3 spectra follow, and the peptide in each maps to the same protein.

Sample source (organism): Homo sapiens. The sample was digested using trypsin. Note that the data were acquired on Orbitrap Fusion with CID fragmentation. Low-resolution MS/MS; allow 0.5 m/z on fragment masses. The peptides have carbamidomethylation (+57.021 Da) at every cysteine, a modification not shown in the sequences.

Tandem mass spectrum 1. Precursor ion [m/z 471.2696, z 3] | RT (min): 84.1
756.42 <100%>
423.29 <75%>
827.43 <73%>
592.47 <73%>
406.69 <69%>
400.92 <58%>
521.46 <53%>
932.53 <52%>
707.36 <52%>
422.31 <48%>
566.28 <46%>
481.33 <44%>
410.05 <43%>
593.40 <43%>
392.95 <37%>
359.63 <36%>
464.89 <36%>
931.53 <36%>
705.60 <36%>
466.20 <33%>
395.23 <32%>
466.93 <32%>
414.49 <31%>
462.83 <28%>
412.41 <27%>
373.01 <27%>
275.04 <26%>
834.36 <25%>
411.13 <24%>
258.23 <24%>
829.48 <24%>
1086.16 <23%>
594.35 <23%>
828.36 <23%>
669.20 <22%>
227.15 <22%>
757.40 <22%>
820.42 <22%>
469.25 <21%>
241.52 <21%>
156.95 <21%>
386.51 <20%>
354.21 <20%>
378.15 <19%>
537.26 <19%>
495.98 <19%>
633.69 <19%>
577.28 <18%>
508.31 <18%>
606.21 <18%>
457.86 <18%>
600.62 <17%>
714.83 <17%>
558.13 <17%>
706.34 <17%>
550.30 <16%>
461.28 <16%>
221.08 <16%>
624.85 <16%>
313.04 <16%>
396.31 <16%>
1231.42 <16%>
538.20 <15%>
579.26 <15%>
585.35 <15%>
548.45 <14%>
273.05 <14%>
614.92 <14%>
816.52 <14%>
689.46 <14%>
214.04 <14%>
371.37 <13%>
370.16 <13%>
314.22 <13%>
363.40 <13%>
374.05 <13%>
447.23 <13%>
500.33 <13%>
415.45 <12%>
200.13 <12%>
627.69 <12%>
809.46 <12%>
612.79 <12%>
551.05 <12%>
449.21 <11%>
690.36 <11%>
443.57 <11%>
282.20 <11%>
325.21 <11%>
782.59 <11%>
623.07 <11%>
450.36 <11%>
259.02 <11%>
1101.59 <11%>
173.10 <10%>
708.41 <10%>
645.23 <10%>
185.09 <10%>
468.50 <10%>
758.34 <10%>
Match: LAQPAPELAVFQK
P(correct): 0.99
Other candidates: none
Explained peaks: [(275.04, "y2"), (422.31, "y3"), (521.46, "y4"), (592.47, "y5"), (705.60, "y6"), (931.53, "y8"), (466.20, "y8++"), (185.09, "b2"), (481.33, "b5"), (707.36, "b7"), (354.21, "b7++"), (820.42, "b8"), (495.98, "b10++"), (633.69, "b12++"), (258.23, "y2-NH3"), (708.41, "b7 isotope")]

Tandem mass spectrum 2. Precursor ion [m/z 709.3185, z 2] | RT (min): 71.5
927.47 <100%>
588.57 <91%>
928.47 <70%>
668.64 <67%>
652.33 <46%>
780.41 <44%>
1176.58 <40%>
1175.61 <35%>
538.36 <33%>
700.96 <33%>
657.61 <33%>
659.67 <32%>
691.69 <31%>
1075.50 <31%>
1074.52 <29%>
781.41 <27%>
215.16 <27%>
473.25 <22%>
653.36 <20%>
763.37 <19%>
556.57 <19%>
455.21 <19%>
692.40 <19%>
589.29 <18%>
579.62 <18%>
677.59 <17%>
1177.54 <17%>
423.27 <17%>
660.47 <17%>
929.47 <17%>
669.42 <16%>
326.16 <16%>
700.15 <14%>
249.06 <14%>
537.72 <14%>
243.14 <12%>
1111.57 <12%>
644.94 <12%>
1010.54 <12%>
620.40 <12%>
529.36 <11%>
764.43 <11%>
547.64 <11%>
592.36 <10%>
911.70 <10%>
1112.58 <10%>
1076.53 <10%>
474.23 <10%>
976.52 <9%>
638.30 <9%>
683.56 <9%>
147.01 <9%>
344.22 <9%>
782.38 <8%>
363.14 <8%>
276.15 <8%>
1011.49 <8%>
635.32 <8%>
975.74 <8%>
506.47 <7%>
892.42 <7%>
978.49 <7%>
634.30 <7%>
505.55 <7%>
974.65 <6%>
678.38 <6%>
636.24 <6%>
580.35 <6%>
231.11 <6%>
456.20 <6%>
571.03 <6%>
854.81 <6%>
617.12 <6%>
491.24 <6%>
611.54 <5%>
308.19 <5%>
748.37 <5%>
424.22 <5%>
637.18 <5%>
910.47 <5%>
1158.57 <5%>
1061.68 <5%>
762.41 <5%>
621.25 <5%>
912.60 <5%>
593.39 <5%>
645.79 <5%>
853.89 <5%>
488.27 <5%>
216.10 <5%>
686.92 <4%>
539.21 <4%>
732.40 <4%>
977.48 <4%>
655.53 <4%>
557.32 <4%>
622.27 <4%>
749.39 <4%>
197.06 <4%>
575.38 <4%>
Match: ELTM[Oxidation]FQNDFEK
P(correct): 0.99
Other candidates: none
Explained peaks: [(276.15, "y2"), (423.27, "y3"), (538.36, "y4"), (652.33, "y5"), (780.41, "y6"), (927.47, "y7"), (1074.52, "y8"), (537.72, "y8++"), (1175.61, "y9"), (588.57, "y9++"), (644.94, "y10++"), (243.14, "b2"), (344.22, "b3"), (491.24, "b4"), (638.30, "b5"), (634.30, "y5-H2O"), (635.32, "y5-NH3"), (762.41, "y6-H2O"), (763.37, "y6-NH3"), (910.47, "y7-NH3"), (1158.57, "y9-NH3"), (326.16, "b3-H2O"), (473.25, "b4-H2O"), (620.40, "b5-H2O"), (748.37, "b6-H2O"), (978.49, "b8-NH3"), (215.16, "a2"), (424.22, "y3 isotope"), (539.21, "y4 isotope"), (621.25, "b5-H2O isotope"), (653.36, "y5 isotope"), (764.43, "y6-NH3 isotope"), (781.41, "y6 isotope"), (928.47, "y7 isotope")]

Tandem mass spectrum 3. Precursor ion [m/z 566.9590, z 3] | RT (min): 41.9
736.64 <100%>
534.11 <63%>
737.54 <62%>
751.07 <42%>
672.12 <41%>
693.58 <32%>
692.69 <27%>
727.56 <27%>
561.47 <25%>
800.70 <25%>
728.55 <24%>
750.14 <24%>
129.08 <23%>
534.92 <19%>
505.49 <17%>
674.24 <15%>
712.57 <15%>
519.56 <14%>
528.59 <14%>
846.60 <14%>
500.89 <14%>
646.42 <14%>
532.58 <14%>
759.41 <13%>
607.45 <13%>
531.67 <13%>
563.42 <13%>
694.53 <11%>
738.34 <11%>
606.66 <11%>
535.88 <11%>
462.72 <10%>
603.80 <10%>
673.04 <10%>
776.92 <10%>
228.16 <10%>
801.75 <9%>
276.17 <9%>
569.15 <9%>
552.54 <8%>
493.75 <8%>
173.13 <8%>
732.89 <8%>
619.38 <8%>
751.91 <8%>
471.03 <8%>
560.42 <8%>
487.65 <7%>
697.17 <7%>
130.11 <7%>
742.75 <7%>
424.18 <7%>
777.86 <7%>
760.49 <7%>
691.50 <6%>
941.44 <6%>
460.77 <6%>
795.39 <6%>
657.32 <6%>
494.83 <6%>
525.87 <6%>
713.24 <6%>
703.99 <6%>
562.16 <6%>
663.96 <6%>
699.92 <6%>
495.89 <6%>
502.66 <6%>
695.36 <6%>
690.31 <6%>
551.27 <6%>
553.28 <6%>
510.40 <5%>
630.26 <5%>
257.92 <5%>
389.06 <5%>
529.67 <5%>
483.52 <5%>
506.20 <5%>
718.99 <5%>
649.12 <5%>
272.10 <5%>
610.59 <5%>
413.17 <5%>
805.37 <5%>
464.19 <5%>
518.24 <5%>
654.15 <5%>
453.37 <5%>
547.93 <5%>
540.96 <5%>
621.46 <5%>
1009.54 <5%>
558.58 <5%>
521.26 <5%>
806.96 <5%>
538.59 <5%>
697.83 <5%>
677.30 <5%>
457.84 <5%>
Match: VKEMSDYSLLKEEK
P(correct): 0.99
Other candidates: none
Explained peaks: [(276.17, "y2"), (646.42, "y5"), (759.41, "y6"), (846.60, "y7"), (1009.54, "y8"), (505.49, "y8++"), (606.66, "y10++"), (672.12, "y11++"), (736.64, "y12++"), (800.70, "y13++"), (534.11, "y13+++"), (228.16, "b2"), (690.31, "b6"), (712.57, "b12++"), (776.92, "b13++"), (129.08, "y1-H2O"), (727.56, "y12-H2O++"), (760.49, "y6 isotope")]

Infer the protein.
Centriole and centriolar satellite protein OFD1 (OFD1, O75665).

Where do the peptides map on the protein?
ELTMFQNDFEK (241-251), VKEMSDYSLLKEEK (431-444), LAQPAPELAVFQK (472-484).

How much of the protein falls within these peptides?
Sequence coverage: 38/1012 residues, 4%.